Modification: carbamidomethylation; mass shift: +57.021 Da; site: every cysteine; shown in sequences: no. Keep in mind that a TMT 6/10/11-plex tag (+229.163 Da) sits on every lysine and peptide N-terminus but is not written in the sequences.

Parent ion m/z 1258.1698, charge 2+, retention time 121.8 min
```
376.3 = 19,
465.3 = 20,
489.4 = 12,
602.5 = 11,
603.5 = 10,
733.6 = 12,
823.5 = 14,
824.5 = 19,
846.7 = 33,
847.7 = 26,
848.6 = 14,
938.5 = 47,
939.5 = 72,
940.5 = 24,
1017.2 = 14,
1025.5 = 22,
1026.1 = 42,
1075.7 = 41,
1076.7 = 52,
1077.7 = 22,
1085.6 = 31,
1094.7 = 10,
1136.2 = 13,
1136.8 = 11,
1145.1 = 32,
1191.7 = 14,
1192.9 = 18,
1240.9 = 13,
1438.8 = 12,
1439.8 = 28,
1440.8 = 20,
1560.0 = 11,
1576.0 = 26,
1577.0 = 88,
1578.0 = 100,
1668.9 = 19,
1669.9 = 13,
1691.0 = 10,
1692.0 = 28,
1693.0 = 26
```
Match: THPNFNGNTLDNDIMLIK, probability 0.90
Modified residues: only the fixed ones
Elemental formula: C105[13C]8H181N27[15N]2O33S
Intensity explained: 20%
Bond coverage: 7 of 17
Termini: one end was not made by the enzyme
Peak assignments: 376.3 is y1 | 489.4 is y2 | 602.5 is y3 | 733.6 is y4 | 846.7 is y5 | 940.5 is b6 | 1075.7 is y7 | 1094.7 is b8-NH3 | 1440.8 is b11 | 1576.0 is y12

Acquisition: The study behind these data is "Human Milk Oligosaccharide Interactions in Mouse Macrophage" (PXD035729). Taxonomy: Mus musculus. The sample: strain: RAW 264.7; material: macrophage cells; extract: streptavidin enrichment of probe-crosslinked proteins. Proteins were proteolysed with trypsin. Method used for fragmentation: CID. Fragment masses are of low resolution, good to about 0.5 m/z.